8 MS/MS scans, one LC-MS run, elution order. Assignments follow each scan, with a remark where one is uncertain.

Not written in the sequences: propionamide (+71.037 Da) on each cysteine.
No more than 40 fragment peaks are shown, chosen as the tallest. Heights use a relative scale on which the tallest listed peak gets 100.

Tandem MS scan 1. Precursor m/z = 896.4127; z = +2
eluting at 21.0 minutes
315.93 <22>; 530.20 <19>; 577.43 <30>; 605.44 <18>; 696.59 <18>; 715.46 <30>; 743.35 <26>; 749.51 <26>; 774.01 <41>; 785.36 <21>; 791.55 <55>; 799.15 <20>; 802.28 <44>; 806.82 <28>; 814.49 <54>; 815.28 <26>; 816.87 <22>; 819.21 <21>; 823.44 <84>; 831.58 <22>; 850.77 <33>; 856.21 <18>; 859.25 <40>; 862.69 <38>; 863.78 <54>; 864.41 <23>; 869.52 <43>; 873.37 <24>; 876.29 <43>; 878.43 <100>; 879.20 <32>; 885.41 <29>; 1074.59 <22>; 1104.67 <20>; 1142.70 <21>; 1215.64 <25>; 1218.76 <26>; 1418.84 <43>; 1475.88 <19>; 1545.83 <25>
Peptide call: VM(ox)KPQDSGSSANEQAVQ
Confidence: firm
Monoisotopic mass: 1790.8105 Da | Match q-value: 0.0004 | Protein: Elongin-B (ELOB, Q15370)
Ion assignments:
715.46: b6
785.36: b7-NH3
802.28: b7
823.44: b16²⁺
831.58: a8
859.25: b8
1104.67: b11
1218.76: b12
1475.88: b14
1545.83: y15

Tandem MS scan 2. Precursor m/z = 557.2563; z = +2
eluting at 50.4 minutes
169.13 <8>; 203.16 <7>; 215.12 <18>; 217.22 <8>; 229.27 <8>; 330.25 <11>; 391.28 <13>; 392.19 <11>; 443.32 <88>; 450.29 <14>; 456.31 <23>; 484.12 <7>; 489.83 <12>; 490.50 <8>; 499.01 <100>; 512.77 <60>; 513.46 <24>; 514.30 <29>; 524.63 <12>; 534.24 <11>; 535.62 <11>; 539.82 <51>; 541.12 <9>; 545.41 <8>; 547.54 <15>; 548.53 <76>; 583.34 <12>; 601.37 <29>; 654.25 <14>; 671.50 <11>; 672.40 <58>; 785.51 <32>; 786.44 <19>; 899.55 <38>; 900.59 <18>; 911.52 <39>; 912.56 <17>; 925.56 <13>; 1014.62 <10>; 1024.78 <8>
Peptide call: VDIDDHTDLA
Confidence: firm
Monoisotopic mass: 1112.4986 Da | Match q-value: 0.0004 | Protein: Thioredoxin, mitochondrial (TXN2, Q99757)
Ion assignments:
203.16: y2
215.12: b2
443.32: b4
450.29: y8²⁺
456.31: b8²⁺
499.01: y9-H2O²⁺
512.77: b9²⁺
548.53: precursor-H2O²⁺
671.50: y6
786.44: y7
899.55: y8
900.59: y8 isotope
911.52: b8
912.56: b8 isotope
1014.62: y9
1024.78: b9

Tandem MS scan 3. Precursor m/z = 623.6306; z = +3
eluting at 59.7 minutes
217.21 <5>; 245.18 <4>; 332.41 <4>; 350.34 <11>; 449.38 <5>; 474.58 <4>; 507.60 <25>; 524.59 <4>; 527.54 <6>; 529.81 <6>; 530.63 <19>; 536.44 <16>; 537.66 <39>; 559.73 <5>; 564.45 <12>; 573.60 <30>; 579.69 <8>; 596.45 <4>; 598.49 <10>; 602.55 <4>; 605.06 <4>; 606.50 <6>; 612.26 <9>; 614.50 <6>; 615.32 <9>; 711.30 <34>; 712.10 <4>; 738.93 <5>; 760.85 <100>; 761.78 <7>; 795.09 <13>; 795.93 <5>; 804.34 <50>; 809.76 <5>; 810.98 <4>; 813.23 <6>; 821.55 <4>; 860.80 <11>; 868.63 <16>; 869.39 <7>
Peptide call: IDRGETHLWSPQVSED
Confidence: fair
Ion assignments:
245.18: y2-H2O
350.34: y3
449.38: y4
507.60: b13³⁺
536.44: b14³⁺
579.69: b15³⁺
598.49: b10²⁺
711.30: b12²⁺
760.85: b13²⁺
795.09: b14-H2O²⁺
804.34: b14²⁺
868.63: b15²⁺

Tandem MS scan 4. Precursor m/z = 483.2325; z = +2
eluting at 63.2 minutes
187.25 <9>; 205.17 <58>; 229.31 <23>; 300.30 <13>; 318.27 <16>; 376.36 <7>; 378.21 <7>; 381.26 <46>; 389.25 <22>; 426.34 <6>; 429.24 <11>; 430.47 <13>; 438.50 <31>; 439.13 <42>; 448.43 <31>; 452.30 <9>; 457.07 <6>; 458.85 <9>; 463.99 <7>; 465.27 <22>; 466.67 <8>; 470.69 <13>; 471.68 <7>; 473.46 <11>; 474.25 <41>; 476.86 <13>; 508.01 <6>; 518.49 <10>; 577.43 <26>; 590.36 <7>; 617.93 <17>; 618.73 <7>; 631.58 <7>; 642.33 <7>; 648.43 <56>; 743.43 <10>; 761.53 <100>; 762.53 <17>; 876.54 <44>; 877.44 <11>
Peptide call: TAFQEALDA
Confidence: firm
Monoisotopic mass: 964.4502 Da | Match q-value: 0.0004 | Protein: Thioredoxin (TXN, P10599)
Ion assignments:
187.25: y2-H2O
205.17: y2
300.30: y3-H2O
318.27: y3
389.25: y4
448.43: b4
474.25: precursor-H2O²⁺
518.49: y5
577.43: b5
648.43: b6
743.43: b7-H2O
761.53: b7
762.53: b7 isotope
876.54: b8
877.44: b8 isotope

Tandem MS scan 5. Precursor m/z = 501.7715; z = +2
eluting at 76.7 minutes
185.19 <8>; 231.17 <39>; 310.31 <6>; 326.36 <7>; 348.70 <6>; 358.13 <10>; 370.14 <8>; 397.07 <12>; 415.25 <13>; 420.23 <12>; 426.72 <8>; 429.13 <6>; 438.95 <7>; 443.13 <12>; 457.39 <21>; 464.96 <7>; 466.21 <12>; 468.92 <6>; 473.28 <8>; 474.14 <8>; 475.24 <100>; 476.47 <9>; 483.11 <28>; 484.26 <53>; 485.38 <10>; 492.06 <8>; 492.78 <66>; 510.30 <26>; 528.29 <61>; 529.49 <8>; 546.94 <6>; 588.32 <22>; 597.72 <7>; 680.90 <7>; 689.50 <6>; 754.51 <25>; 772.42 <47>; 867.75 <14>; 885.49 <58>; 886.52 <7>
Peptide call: LEATIN(deam)ELV
Confidence: firm
Monoisotopic mass: 1001.5281 Da | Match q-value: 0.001 | Protein: Thioredoxin (TXN, P10599)
Ion assignments:
231.17: y2
415.25: b4
475.24: y4
492.78: precursor-H2O²⁺
510.30: b5-H2O
528.29: b5
529.49: b5 isotope
588.32: y5
689.50: y6
772.42: b7
885.49: b8
886.52: b8 isotope

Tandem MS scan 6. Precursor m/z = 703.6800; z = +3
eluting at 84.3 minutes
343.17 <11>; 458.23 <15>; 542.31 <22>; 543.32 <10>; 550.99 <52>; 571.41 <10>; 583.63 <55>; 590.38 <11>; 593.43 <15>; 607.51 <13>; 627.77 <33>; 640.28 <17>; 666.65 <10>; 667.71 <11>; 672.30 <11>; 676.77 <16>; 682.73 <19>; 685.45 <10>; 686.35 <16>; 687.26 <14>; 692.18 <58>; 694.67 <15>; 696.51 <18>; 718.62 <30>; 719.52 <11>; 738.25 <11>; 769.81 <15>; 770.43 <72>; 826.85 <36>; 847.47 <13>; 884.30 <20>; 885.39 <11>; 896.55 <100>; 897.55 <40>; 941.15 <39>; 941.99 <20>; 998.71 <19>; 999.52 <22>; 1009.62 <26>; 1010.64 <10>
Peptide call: unassigned

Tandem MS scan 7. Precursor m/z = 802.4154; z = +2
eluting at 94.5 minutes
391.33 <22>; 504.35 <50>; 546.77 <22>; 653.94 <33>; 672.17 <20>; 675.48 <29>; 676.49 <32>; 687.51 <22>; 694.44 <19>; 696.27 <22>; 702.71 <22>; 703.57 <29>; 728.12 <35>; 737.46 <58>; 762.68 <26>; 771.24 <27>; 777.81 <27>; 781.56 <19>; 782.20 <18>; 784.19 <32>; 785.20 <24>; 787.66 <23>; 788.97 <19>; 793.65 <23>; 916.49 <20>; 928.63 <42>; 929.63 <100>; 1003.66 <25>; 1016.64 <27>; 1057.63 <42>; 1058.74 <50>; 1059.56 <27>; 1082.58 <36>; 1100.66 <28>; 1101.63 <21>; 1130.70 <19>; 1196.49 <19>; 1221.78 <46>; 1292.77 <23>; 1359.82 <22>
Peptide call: YVQLPADEVDTQLL
Confidence: firm
Monoisotopic mass: 1602.8141 Da | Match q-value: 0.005 | Protein: U6 snRNA-associated Sm-like protein LSm2 (LSM2, Q9Y333)
Ion assignments:
391.33: b3
504.35: b4
787.66: b7
793.65: precursor-H2O²⁺
916.49: b8
1003.66: y9
1100.66: y10
1101.63: y10 isotope
1130.70: b10
1359.82: b12

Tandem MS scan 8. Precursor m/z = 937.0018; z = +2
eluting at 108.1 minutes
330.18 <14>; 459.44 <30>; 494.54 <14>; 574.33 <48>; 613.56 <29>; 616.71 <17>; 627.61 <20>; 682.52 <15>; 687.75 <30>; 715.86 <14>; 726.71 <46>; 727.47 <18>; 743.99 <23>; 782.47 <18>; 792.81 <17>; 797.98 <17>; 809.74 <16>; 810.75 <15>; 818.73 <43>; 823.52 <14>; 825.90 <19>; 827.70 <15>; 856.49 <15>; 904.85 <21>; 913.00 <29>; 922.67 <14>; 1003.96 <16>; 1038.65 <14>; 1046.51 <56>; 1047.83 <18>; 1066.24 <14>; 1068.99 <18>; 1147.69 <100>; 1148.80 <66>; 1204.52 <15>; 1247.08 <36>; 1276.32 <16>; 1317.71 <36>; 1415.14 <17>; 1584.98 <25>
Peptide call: LLAEEAVTLDMLDLGAAK
Confidence: firm
Monoisotopic mass: 1871.9914 Da | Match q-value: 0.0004 | Protein: ATP synthase F(1) complex subunit delta, mitochondrial (ATP5F1D, P30049)
Ion assignments:
459.44: y5
574.33: y6
627.61: b6
687.75: y7
726.71: b7
809.74: b8-H2O
818.73: y8
827.70: b8
922.67: b9-H2O
1046.51: y10
1147.69: y11
1148.80: y11 isotope
1247.08: y12
1317.71: y13
1415.14: b13
1584.98: b15

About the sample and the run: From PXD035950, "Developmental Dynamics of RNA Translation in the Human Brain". The sample material stems from Homo sapiens. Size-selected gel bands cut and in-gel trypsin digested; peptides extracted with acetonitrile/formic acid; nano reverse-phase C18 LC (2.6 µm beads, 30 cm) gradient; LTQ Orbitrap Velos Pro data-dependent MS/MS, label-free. Recorded for this sample: material: neurons. The protease used was trypsin. Data were collected with CID fragmentation on LTQ Orbitrap Velos. Fragment masses are of low resolution, good to about 0.5 m/z.